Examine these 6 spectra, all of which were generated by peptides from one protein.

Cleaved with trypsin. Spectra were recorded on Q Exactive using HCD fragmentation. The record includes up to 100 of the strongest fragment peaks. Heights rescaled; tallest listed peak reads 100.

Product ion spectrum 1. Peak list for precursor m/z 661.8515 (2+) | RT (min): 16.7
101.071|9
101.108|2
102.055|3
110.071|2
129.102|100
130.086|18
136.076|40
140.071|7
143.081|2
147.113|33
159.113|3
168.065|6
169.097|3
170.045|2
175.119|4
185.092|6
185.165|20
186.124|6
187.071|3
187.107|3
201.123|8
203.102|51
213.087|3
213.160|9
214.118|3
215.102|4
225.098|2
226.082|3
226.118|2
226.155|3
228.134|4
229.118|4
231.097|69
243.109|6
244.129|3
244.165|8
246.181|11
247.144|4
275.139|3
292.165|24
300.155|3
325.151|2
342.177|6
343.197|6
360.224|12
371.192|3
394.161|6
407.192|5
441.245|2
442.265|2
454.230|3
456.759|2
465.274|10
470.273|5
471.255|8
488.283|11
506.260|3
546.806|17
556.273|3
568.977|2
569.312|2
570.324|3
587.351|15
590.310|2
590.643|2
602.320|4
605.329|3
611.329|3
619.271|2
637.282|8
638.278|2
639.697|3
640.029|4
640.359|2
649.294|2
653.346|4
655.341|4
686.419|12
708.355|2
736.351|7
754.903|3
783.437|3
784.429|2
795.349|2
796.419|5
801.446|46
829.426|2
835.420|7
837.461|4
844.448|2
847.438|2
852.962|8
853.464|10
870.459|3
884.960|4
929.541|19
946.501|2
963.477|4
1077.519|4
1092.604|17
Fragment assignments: 147.113 = y1 | 246.181 = y2 | 360.224 = y3 | 488.283 = y4 | 587.351 = y5 | 686.419 = y6 | 801.446 = y7 | 929.541 = y8 | 465.274 = y8^2+ | 1092.604 = y9 | 546.806 = y9^2+ | 611.329 = y10^2+ | 231.097 = b2 | 394.161 = b3 | 637.282 = b5 | 736.351 = b6 | 835.420 = b7 | 963.477 = b8 | 1077.519 = b9 | 129.102 = y1-H2O | 130.086 = y1-NH3 | 343.197 = y3-NH3 | 470.273 = y4-H2O | 471.255 = y4-NH3 | 570.324 = y5-NH3 | 783.437 = y7-H2O | 456.759 = y8-NH3^2+ | 602.320 = y10-H2O^2+ | 213.087 = b2-H2O | 619.271 = b5-H2O | 203.102 = a2 | 708.355 = a6 | 186.124 = int NV-CO | 187.107 = int DV-CO | 214.118 = int NV | 215.102 = int DV | 228.134 = int VQ | 243.109 = int QN | 244.129 = int KD | 292.165 = int YK | 342.177 = int VQN | 407.192 = int YKD | 441.245 = int VVQN | 442.265 = int KDVV | 506.260 = int YKDV | 101.071 = Q immonium | 101.108 = K immonium | 102.055 = E immonium | 136.076 = Y immonium
Sequence: TEYKDVVQNVK
Probability: 0.99

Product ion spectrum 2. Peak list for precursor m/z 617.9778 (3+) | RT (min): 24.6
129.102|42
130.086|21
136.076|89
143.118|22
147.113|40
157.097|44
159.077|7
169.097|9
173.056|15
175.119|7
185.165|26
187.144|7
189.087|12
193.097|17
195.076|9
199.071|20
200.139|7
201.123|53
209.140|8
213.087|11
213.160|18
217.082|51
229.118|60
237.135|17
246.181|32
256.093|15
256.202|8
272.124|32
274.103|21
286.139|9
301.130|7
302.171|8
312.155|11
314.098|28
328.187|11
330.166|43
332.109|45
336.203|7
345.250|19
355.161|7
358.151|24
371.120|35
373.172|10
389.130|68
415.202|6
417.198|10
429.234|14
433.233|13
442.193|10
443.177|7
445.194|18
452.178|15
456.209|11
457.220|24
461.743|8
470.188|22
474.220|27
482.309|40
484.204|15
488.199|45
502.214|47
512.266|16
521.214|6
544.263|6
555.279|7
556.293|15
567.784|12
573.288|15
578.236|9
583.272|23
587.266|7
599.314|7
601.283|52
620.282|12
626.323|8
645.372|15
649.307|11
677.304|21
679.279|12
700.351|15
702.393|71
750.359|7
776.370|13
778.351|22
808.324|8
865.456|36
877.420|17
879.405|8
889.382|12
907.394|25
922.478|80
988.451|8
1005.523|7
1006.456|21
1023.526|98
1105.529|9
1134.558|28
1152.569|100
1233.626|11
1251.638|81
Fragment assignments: 147.113 = y1 | 246.181 = y2 | 345.250 = y3 | 482.309 = y4 | 645.372 = y5 | 702.393 = y6 | 865.456 = y7 | 433.233 = y7^2+ | 922.478 = y8 | 461.743 = y8^2+ | 1023.526 = y9 | 512.266 = y9^2+ | 1152.569 = y10 | 1251.638 = y11 | 626.323 = y11^2+ | 157.097 = b2 | 272.124 = b3 | 373.172 = b4 | 488.199 = b5 | 601.283 = b6 | 700.351 = b7 | 130.086 = y1-NH3 | 1005.523 = y9-H2O | 1134.558 = y10-H2O | 567.784 = y10-H2O^2+ | 1233.626 = y11-H2O | 355.161 = b4-H2O | 470.188 = b5-H2O | 583.272 = b6-H2O | 129.102 = a2 | 573.288 = a6 | 159.077 = int TG | 173.056 = int GD | 185.165 = int IV-CO | 189.087 = int DT-CO | 199.071 = int DT-H2O | 201.123 = int DI-CO | 209.140 = int HV-CO | 213.160 = int IV | 217.082 = int DT | 229.118 = int DI | 237.135 = int HV | 256.093 = int GDT-H2O | 274.103 = int GDT | 301.130 = int YH | 312.155 = int TDI-H2O | 314.098 = int DTD-H2O | 328.187 = int DIV | 330.166 = int TDI | 332.109 = int DTD | 336.203 = int HVV | 358.151 = int GYH | 389.130 = int GDTD | 429.234 = int TDIV | 445.194 = int DTDI | 457.220 = int GYHV | 521.214 = int YGYH | 136.076 = Y immonium
Sequence: VGDTDIVETGYGYHVVK
Probability: 0.99

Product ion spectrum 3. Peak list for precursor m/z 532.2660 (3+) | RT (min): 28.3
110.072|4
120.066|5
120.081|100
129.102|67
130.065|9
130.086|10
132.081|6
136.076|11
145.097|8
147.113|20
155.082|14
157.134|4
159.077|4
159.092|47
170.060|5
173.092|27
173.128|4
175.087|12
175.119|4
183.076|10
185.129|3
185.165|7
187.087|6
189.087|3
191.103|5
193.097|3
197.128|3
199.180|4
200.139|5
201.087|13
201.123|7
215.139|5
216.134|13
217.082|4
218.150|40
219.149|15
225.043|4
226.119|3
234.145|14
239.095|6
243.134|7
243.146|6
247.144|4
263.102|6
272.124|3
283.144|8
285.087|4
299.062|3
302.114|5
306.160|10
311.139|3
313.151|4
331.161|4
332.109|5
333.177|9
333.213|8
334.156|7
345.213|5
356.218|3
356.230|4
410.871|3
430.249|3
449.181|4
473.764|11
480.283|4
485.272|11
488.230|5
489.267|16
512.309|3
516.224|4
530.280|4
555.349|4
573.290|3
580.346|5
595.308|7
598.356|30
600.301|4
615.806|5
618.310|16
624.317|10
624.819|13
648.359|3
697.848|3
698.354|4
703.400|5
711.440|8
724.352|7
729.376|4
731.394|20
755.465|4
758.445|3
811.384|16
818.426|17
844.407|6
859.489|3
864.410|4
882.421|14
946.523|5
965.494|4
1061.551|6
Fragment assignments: 147.113 = y1 | 218.150 = y2 | 333.177 = y3 | 489.267 = y5 | 618.310 = y6 | 731.394 = y7 | 859.489 = y8 | 430.249 = y8^2+ | 946.523 = y9 | 473.764 = y9^2+ | 1061.551 = y10 | 624.317 = y11^2+ | 697.848 = y12^2+ | 201.087 = b2 | 129.102 = y1-H2O | 130.086 = y1-NH3 | 200.139 = y2-H2O | 201.123 = y2-NH3 | 600.301 = y6-H2O | 615.806 = y11-NH3^2+ | 183.076 = b2-H2O | 516.224 = b4-H2O | 173.092 = a2 | 215.139 = int IE-CO | 216.134 = int SK | 243.134 = int IE | 272.124 = int GVD | 302.114 = int WD | 306.160 = int FW-CO | 313.151 = int DSK-H2O | 331.161 = int DSK | 334.156 = int FW | 449.181 = int FWD | 120.081 = F immonium | 159.092 = W immonium | 624.819 = y11^2+ iso1 | 698.354 = y12^2+ iso1
Sequence: EAFWDSKIEGVDAK
Probability: 0.99

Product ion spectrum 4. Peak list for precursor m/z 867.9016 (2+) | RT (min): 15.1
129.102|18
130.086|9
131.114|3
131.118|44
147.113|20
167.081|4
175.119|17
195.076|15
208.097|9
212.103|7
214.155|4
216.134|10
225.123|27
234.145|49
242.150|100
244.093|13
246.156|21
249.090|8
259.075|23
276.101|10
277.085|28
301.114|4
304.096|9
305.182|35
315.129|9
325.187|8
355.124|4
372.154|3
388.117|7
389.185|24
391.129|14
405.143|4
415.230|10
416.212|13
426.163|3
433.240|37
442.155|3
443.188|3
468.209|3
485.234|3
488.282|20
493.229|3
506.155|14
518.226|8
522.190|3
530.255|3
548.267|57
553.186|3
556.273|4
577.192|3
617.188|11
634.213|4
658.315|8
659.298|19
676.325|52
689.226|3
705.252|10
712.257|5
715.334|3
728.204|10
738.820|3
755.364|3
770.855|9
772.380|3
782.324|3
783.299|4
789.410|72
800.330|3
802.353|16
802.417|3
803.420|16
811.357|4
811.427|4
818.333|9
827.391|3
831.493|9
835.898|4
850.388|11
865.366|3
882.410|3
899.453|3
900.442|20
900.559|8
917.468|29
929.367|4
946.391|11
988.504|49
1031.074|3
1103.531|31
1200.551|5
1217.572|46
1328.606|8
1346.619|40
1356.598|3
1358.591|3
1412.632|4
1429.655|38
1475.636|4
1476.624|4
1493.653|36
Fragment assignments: 147.113 = y1 | 234.145 = y2 | 305.182 = y3 | 433.240 = y4 | 548.267 = y5 | 676.325 = y6 | 789.410 = y7 | 917.468 = y8 | 988.504 = y9 | 1103.531 = y10 | 1217.572 = y11 | 1346.619 = y12 | 1493.653 = y13 | 811.357 = y14^2+ | 242.150 = b2 | 389.185 = b3 | 518.226 = b4 | 818.333 = b7 | 946.391 = b8 | 129.102 = y1-H2O | 130.086 = y1-NH3 | 216.134 = y2-H2O | 415.230 = y4-H2O | 416.212 = y4-NH3 | 530.255 = y5-H2O | 658.315 = y6-H2O | 659.298 = y6-NH3 | 772.380 = y7-NH3 | 899.453 = y8-H2O | 900.442 = y8-NH3 | 1200.551 = y11-NH3 | 1328.606 = y12-H2O | 1429.655 = y13-CH4SO | 1475.636 = y13-H2O | 1476.624 = y13-NH3 | 738.820 = y13-NH3^2+ | 802.353 = y14-H2O^2+ | 225.123 = b2-NH3 | 325.187 = b3-CH4SO | 372.154 = b3-NH3 | 800.330 = b7-H2O | 929.367 = b8-NH3 | 214.155 = a2 | 835.898 = precursor-CH4SO^2+ | 244.093 = int EN | 249.090 = int M[+15.9949]E-CO | 259.075 = int M[+15.9949]E-H2O | 276.101 = int QM[+15.9949] | 277.085 = int M[+15.9949]E | 301.114 = int NDA | 315.129 = int DAQ | 391.129 = int M[+15.9949]EN | 405.143 = int QM[+15.9949]E | 443.188 = int QDQA | 485.234 = int QLQD | 506.155 = int M[+15.9949]END
Sequence: IQM[+15.9949]ENDAQLQDQASK
Probability: 0.99

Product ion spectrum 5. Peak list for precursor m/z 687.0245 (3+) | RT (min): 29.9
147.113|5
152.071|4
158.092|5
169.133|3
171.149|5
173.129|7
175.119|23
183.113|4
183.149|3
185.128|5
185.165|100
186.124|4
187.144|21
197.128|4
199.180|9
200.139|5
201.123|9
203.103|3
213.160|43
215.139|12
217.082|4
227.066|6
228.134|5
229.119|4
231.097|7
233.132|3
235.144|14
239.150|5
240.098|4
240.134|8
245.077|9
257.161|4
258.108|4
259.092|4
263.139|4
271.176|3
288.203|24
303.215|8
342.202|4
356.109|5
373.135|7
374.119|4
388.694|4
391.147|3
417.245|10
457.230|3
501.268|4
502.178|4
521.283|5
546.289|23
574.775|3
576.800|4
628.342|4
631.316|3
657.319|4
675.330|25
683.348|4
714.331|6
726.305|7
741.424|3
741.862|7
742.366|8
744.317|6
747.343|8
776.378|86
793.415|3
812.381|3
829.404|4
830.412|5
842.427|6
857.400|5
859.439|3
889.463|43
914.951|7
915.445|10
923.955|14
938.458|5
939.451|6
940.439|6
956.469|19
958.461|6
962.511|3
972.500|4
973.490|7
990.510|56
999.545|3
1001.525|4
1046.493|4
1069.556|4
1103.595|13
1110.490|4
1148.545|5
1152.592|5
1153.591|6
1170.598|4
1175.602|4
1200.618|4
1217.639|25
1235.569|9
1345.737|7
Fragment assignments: 175.119 = y1 | 288.203 = y2 | 417.245 = y3 | 546.289 = y4 | 675.330 = y5 | 776.378 = y6 | 388.694 = y6^2+ | 889.463 = y7 | 990.510 = y8 | 1103.595 = y9 | 1217.639 = y10 | 1345.737 = y11 | 859.439 = y14^2+ | 923.955 = y15^2+ | 973.490 = y16^2+ | 213.160 = b2 | 342.202 = b3 | 457.230 = b4 | 714.331 = b6 | 842.427 = b7 | 956.469 = b8 | 1069.556 = b9 | 1170.598 = b10 | 158.092 = y1-NH3 | 271.176 = y2-NH3 | 657.319 = y5-H2O | 972.500 = y8-H2O | 1200.618 = y10-NH3 | 793.415 = y13-NH3^2+ | 914.951 = y15-H2O^2+ | 915.445 = y15-NH3^2+ | 938.458 = b8-H2O | 939.451 = b8-NH3 | 1152.592 = b10-H2O | 576.800 = b10-H2O^2+ | 185.165 = a2 | 187.144 = int IT-CO | 197.128 = int IT-H2O | 200.139 = int NI-CO | 201.123 = int VE-CO | 203.103 = int TE-CO | 215.139 = int IT | 217.082 = int ED-CO | 227.066 = int ED-H2O | 228.134 = int NI | 229.119 = int VE | 231.097 = int TE | 240.098 = int EQ-H2O | 245.077 = int ED | 257.161 = int QK | 258.108 = int EQ | 259.092 = int EE | 356.109 = int EDE-H2O | 373.135 = int DEQ | 374.119 = int EDE | 502.178 = int EDEQ | 1153.591 = b10-H2O iso1
Sequence: LVEDEQKNITITEEELR
Probability: 0.99

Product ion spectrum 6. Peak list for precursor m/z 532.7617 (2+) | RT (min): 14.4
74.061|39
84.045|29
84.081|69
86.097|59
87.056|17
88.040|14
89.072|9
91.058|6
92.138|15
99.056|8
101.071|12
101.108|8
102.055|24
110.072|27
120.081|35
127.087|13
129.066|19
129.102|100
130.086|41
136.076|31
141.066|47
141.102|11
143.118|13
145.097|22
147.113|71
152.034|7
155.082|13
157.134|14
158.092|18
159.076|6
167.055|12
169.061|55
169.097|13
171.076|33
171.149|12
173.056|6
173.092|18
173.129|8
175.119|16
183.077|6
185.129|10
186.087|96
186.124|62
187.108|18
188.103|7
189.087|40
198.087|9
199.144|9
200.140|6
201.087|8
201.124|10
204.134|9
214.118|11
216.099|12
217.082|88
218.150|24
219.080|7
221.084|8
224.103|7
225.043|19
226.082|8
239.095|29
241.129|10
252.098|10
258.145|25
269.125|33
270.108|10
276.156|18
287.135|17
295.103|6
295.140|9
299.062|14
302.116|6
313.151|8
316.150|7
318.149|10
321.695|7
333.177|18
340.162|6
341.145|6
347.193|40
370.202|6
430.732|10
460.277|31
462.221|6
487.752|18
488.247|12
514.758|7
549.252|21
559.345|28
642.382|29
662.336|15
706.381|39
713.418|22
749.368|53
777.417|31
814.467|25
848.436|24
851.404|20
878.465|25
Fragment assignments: 147.113 = y1 | 218.150 = y2 | 333.177 = y3 | 462.221 = y4 | 549.252 = y5 | 662.336 = y6 | 749.368 = y7 | 848.436 = y8 | 217.082 = b2 | 316.150 = b3 | 129.102 = y1-H2O | 130.086 = y1-NH3 | 200.140 = y2-H2O | 201.124 = y2-NH3 | 74.061 = a1 | 189.087 = a2 | 84.045 = E-H2O immonium | 84.081 = K-NH3 immonium | 86.097 = L/I immonium | 88.040 = D immonium | 101.108 = K immonium | 102.055 = E immonium
Sequence: TDVSLSEDAK
Probability: 0.99

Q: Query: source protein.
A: PpiC-type peptidyl-prolyl cis-trans isomerase (Cthe_2633, A3DIQ3, Acetivibrio thermocellus).

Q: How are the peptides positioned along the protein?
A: IQMENDAQLQDQASK (62-76), EAFWDSKIEGVDAK (77-90), LVEDEQKNITITEEELR (182-198), TDVSLSEDAK (225-234), VGDTDIVETGYGYHVVK (298-314), TEYKDVVQNVK (319-329).

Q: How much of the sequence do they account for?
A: The sequence coverage is 84 of 364 residues, equal to 23%.